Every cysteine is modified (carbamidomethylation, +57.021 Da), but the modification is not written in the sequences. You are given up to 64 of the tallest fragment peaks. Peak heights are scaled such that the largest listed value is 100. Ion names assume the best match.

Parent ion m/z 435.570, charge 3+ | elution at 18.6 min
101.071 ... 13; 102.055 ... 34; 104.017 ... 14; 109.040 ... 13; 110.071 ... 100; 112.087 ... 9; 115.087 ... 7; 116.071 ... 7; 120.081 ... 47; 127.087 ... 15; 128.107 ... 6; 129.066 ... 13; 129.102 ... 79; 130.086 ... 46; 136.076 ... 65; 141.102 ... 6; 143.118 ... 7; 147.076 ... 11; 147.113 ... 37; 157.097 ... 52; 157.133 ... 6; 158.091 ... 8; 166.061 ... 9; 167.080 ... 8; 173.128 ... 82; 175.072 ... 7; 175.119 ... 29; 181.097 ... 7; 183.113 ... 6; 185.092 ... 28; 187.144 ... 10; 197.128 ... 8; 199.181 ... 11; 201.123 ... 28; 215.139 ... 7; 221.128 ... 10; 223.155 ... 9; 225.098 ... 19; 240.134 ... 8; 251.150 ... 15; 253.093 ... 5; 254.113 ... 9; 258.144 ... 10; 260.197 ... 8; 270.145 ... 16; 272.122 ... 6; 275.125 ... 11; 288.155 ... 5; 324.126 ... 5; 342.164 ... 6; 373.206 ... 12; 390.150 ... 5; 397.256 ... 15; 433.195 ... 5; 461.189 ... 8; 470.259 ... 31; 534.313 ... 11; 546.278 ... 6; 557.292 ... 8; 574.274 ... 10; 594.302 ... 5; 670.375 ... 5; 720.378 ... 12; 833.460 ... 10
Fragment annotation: y(1) +K at 147.113, y(2) +I at 260.197, y(3) +H at 397.256, y(4) +H at 534.313, y(6) +AD at 720.378, y(7) +L at 833.460, b(2) +SP at 185.092, b(3) +S at 272.122, y(1)-18 at 129.102, y(1)-17 at 130.086, b(2)-18 at 167.080, b(3)-18 at 254.113, a(2) at 157.097, internal SSL-18 at 270.145, internal SSL at 288.155, internal DHH at 390.150, internal ADHH at 461.189, imm(H) at 110.071
Proposed sequence: SPSSLLADHHIK
How sure: near certain
Also possible: nothing close
Mods: none
Elemental formula: C57H93N17O18
Cleavages seen: 8 of 11
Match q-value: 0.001

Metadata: The digesting enzyme was trypsin. Fragmented by HCD.